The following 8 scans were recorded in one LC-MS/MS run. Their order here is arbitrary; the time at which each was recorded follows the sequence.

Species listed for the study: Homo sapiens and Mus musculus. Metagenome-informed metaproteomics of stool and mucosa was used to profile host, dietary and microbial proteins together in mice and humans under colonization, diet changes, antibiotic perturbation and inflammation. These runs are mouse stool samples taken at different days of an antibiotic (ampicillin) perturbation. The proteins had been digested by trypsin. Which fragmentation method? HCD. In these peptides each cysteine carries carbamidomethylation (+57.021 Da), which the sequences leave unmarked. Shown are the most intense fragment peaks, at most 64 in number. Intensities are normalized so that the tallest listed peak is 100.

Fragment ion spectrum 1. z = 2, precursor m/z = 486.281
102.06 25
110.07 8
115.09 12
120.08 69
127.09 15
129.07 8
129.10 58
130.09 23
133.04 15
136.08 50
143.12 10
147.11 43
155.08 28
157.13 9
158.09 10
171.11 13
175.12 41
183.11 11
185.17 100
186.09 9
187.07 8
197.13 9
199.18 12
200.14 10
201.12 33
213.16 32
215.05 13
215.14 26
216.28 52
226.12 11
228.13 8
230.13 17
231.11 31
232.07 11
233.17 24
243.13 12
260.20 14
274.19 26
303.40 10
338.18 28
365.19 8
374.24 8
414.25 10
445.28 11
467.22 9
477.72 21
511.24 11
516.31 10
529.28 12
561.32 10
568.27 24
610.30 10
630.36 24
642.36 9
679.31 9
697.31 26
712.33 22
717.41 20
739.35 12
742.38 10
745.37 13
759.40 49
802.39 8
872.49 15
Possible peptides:
#1 VLENAANIK: 0.99
Annotation:
  147.11 y1
  260.20 y2
  374.24 y3
  445.28 y4
  516.31 y5
  630.36 y6
  759.40 y7
  872.49 y8
  213.16 b2
  129.10 y1-H2O
  130.09 y1-NH3
  185.17 a2
  102.06 immonium E
Eluted at 29.3 min

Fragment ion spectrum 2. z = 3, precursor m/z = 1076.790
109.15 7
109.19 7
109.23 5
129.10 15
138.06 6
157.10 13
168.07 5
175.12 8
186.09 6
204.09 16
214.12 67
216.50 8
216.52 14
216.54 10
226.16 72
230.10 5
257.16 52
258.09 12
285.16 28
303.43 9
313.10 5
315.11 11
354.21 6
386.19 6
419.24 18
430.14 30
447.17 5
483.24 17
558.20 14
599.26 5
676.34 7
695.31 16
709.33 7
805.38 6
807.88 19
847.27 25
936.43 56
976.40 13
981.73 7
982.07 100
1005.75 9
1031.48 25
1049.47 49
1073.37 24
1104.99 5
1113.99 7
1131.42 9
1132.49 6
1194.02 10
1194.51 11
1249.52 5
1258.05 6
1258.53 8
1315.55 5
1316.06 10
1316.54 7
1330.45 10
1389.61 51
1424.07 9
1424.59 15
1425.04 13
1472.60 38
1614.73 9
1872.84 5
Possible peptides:
#1 VGGAPGCDQCEPEPCPKPCTPEEQEPFR: 0.99
Annotation:
  175.12 y1
  419.24 y3
  676.34 y5
  805.38 y6
  1031.48 y8
  1389.61 y11
  695.31 y11^2+
  807.88 y13^2+
  936.43 y15^2+
  1049.47 y17^2+
  1113.99 y18^2+
  1194.02 y19^2+
  1258.05 y20^2+
  1315.55 y21^2+
  1424.07 y23^2+
  1472.60 y24^2+
  1005.75 y25^3+
  157.10 b2
  214.12 b3
  285.16 b4
  599.26 b7
  1131.42 b11
  1104.99 y18-H2O^2+
  1249.52 y20-NH3^2+
  129.10 a2
  257.16 a4
  186.09 int GGA
  226.16 int PK
  230.10 int PC-CO
  258.09 int PC
  315.11 int PGC
  386.19 int CPK
  430.14 int PGCD
  483.24 int PCPK
  558.20 int PGCDQ
  709.33 int PEPCPK
Eluted at 45.4 min

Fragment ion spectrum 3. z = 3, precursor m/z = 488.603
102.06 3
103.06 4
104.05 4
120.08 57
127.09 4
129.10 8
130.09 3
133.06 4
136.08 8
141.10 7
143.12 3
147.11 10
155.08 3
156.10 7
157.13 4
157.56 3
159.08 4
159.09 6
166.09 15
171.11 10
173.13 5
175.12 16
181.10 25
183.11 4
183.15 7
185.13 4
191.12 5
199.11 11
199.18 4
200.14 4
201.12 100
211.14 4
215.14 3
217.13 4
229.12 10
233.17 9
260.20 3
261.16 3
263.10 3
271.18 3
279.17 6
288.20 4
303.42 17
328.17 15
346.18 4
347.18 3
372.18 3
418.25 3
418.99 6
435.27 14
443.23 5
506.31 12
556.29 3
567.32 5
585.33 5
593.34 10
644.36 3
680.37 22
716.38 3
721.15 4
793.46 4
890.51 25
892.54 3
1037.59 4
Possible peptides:
#1 DIPTFPLSSAFIR: 0.99
Annotation:
  175.12 y1
  288.20 y2
  435.27 y3
  506.31 y4
  593.34 y5
  680.37 y6
  793.46 y7
  890.51 y8
  1037.59 y9
  229.12 b2
  271.18 y2-NH3
  418.25 y3-NH3
  201.12 a2
  159.08 int SA
  171.11 int PT-CO
  181.10 int PT-H2O
  183.15 int IP-CO
  199.11 int PT
  211.14 int IP
  328.17 int PTF-H2O
  346.18 int PTF
  443.23 int PTFP
  120.08 immonium F
Eluted at 94.7 min

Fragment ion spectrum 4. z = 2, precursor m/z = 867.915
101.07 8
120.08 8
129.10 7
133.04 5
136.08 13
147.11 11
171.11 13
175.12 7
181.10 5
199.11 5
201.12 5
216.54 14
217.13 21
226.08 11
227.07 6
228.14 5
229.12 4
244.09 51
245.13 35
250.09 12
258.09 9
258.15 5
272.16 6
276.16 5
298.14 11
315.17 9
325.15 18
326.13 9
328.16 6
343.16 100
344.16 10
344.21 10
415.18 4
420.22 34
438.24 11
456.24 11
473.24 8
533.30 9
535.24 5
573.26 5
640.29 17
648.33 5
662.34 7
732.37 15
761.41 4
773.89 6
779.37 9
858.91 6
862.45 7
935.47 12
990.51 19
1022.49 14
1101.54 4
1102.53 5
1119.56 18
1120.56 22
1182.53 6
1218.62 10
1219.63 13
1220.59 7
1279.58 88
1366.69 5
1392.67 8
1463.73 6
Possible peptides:
#1 QDVLPCSGVMLDGTSR: 0.99
Annotation:
  175.12 y1
  420.22 y4
  648.33 y6
  779.37 y7
  935.47 y9
  1022.49 y10
  1182.53 y11
  1279.58 y12
  640.29 y12^2+
  1392.67 y13
  244.09 b2
  343.16 b3
  456.24 b4
  226.08 b2-H2O
  227.07 b2-NH3
  325.15 b3-H2O
  326.13 b3-NH3
  438.24 b4-H2O
  101.07 a1
  315.17 a3
  858.91 precursor-H2O^2+
  201.12 int LD-CO
  229.12 int LD
  258.09 int PC
  133.04 immonium C(cam)
Eluted at 60.8 min

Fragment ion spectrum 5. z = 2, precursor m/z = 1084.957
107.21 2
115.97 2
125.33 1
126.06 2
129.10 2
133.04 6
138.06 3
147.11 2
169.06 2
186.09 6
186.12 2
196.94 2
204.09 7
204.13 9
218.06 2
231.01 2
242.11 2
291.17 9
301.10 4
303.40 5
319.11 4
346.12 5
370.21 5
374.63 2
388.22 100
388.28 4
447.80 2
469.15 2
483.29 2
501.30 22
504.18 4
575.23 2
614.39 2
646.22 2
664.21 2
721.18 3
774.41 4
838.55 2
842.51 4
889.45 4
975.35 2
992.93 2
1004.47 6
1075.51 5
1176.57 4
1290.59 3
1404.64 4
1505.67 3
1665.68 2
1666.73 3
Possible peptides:
#1 GQCGTCTNNTADDCILPSGK: 0.99
Annotation:
  147.11 y1
  204.13 y2
  291.17 y3
  388.22 y4
  501.30 y5
  614.39 y6
  774.41 y7
  889.45 y8
  1004.47 y9
  1075.51 y10
  1176.57 y11
  1290.59 y12
  1404.64 y13
  1505.67 y14
  186.09 b2
  346.12 b3
  504.18 b5
  664.21 b6
  129.10 y1-H2O
  186.12 y2-H2O
  370.21 y4-H2O
  483.29 y5-H2O
  169.06 b2-NH3
  975.35 b9-H2O
  218.06 int CG
  242.11 int PSG
  301.10 int CGT-H2O
  319.11 int CGT
  133.04 immonium C(cam)
Eluted at 39.6 min

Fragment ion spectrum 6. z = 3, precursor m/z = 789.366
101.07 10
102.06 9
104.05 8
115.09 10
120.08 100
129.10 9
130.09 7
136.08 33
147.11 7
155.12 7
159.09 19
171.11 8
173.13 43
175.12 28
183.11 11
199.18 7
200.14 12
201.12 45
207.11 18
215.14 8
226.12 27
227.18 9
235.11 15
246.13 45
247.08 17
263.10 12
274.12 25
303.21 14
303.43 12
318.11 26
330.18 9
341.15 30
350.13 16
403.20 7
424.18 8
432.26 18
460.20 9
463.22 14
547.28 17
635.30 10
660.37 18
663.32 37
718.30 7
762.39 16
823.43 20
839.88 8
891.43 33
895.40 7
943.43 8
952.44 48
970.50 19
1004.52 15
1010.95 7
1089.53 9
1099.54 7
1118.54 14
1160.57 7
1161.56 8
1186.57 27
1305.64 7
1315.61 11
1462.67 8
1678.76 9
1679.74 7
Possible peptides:
#1 ISFDPQDTFESEFYLDEKR: 0.99
Annotation:
  175.12 y1
  303.21 y2
  432.26 y3
  547.28 y4
  660.37 y5
  823.43 y6
  970.50 y7
  1099.54 y8
  1186.57 y9
  1315.61 y10
  1462.67 y11
  1678.76 y13
  839.88 y13^2+
  952.44 y15^2+
  201.12 b2
  463.22 b4
  895.40 y14-NH3^2+
  943.43 y15-H2O^2+
  183.11 b2-H2O
  330.18 b3-H2O
  173.13 a2
  207.11 int SF-CO
  226.12 int PQ
  235.11 int SF
  263.10 int FD
  341.15 int DPQ
  350.13 int SFD
  101.07 immonium Q
  102.06 immonium E
  120.08 immonium F
  136.08 immonium Y
Eluted at 82.8 min

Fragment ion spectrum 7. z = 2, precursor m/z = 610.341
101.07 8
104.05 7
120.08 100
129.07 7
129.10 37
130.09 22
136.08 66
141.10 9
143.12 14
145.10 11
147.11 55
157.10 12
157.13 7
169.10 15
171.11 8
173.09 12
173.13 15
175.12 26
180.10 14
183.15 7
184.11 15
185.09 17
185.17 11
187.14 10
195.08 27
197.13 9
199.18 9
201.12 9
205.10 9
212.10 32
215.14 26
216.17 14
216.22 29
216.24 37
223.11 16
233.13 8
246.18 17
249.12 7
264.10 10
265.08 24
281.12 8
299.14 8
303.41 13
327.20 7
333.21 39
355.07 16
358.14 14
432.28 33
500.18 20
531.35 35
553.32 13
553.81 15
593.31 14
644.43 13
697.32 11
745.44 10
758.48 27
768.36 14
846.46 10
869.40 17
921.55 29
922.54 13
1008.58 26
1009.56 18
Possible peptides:
#1 NPSYNLVVSVK: 0.99
Annotation:
  147.11 y1
  246.18 y2
  333.21 y3
  432.28 y4
  531.35 y5
  644.43 y6
  758.48 y7
  1008.58 y9
  553.32 y10^2+
  212.10 b2
  299.14 b3
  129.10 y1-H2O
  130.09 y1-NH3
  195.08 b2-NH3
  281.12 b3-H2O
  184.11 a2
  327.20 int NLV
  136.08 immonium Y
Eluted at 54.4 min

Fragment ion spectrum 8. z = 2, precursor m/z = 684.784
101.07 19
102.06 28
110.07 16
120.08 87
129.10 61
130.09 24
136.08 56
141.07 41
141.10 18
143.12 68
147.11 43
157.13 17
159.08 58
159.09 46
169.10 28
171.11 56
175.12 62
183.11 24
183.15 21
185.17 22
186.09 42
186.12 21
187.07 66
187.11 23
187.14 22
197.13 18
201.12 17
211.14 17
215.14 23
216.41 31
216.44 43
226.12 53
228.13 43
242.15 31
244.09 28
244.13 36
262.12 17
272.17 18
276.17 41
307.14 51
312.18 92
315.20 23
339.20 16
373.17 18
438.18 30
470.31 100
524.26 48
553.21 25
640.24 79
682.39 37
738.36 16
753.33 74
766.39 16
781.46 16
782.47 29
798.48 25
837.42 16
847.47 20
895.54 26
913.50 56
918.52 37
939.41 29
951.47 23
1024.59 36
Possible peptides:
#1 GEENWLSDMCK: 0.99
Annotation:
  147.11 y1
  307.14 y2
  438.18 y3
  553.21 y4
  640.24 y5
  753.33 y6
  939.41 y7
  187.07 b2
  129.10 y1-H2O
  130.09 y1-NH3
  159.08 a2
  102.06 immonium E
  159.09 immonium W
Looks chimeric with: LNECQLNNLNALEPDHR, charge 3, m/z 684.00; its peaks: y1 175.12, b2 228.13, y2 312.18, y4 524.26, y6 766.39, y7 837.42, y8 951.47
Eluted at 62.5 min